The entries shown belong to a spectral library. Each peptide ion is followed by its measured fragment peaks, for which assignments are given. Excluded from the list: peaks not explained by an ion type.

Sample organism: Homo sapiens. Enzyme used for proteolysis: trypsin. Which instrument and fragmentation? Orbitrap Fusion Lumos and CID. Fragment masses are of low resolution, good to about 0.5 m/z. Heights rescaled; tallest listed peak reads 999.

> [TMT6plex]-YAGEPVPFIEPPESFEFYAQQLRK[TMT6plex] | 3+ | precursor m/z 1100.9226
376.30  16 y1,
393.18  26 b1,
464.25  44 b2,
521.25  43 b3,
622.30  37 a4,
641.89  30 y8^2,
645.44  17 y3,
650.37  220 b4,
651.33  46 b4 isotope,
747.40  65 b5,
823.58  54 y11^2,
846.46  315 b6,
847.48  98 b6 isotope,
901.54  20 y5,
972.55  28 y6,
985.21  999 y14^2,
1049.80  105 y15^2,
1090.61  25 b8,
1203.59  75 b9,
1204.63  35 b9 isotope,
1219.31  45 y18-18^2,
1228.37  581 y18^2,
1282.65  39 y8,
1283.79  19 y8 isotope,
1326.48  406 y20^2,
1332.65  246 b10,
1333.66  165 b10 isotope,
1463.49  24 b23^2,
1645.88  31 y11,
1646.78  21 y11 isotope,
1968.97  99 y14,
1969.89  118 y14 isotope
ID confidence: very high, 99%

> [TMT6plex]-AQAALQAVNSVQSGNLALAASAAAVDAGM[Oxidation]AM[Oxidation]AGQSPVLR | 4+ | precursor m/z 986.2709
442.42  373 b7^2,
484.31  289 y4,
571.35  620 y5 or b4,
684.39  157 b5,
685.36  90 b5 isotope,
749.67  512 b13^2,
756.45  276 y7,
757.45  91 y7 isotope,
812.53  188 b6,
827.42  209 y8,
828.49  95 y8 isotope,
883.54  443 b7,
884.48  152 b7 isotope,
891.66  437 b16^2,
918.17  157 y19^2,
953.76  149 y20^2,
954.65  185 a8,
1045.72  231 y22^2 or b20-18^2,
1054.91  276 b20^2,
1081.32  107 y23^2,
1096.55  113 b9,
1098.43  98 b21^2,
1194.69  94 y25^2,
1204.89  199 b24^2,
1223.44  519 y26^2,
1249.50  150 y12,
1266.89  328 y27^2,
1282.72  152 b11,
1283.73  125 b11 isotope,
1330.97  999 y28^2,
1380.50  155 y29^2,
1424.01  128 y30^2,
1481.02  201 y31^2
ID confidence: very high, 99%

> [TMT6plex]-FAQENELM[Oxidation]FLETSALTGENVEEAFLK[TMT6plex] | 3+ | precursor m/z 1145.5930
376.28  309 y1,
489.37  268 y2,
636.49  253 y3,
637.40  96 y3 isotope,
678.37  158 b9^2,
707.48  209 y4,
708.40  94 y4 isotope,
799.55  157 b11^2,
836.53  143 y5,
948.42  118 b6,
965.52  252 y6,
985.69  311 b15^2,
1036.29  619 b16^2,
1055.68  103 b17-18^2,
1129.14  124 b18^2,
1178.56  351 y8,
1179.57  113 y8 isotope,
1208.57  179 b8,
1235.97  999 b20^2,
1307.70  122 y9,
1308.70  148 y21^2,
1347.65  134 y10-17,
1356.76  215 y22-18^2,
1364.76  615 y10,
1365.76  628 y22^2,
1465.58  421 y11,
1466.70  300 y11 isotope,
1468.69  213 b10,
1469.61  223 b10 isotope,
1597.75  139 b11,
1698.79  116 b12,
1699.60  114 b12 isotope
ID confidence: very high, 99%

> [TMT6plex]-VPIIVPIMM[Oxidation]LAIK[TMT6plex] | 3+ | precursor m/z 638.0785
376.25  424 y1,
377.20  48 y1 isotope,
481.32  39 b7^2,
489.34  378 y2,
490.29  67 y2 isotope,
539.32  35 b3,
560.36  160 y3,
572.38  92 y8-18^2,
581.36  185 y8^2,
620.22  425 b9^2,
652.38  38 b4,
673.38  79 y4,
676.89  351 b10^2,
712.48  999 b11^2,
751.47  231 b5,
769.02  676 b12^2,
820.43  41 y5,
961.61  49 b7
ID confidence: high, 95%

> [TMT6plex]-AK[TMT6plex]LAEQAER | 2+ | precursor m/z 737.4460
273.16  39 a1,
485.26  170 y4-18,
503.32  467 y4,
504.35  36 y4 isotope,
550.38  290 b6^2,
586.03  344 b7^2,
587.35  91 y8^2,
630.45  58 a2,
632.28  69 y5,
641.45  33 b2-17,
650.43  639 b8^2,
703.39  140 y6,
728.79  520 prec-18^2,
771.52  190 b3,
816.47  212 y7,
842.57  195 b4,
943.67  85 a5,
971.65  879 b5,
972.51  56 b5 isotope,
1099.75  174 b6,
1142.80  47 a7,
1170.72  176 b7,
1173.69  113 y8,
1271.87  41 a8,
1299.78  999 b8,
1300.69  65 b8 isotope
ID confidence: very high, 99%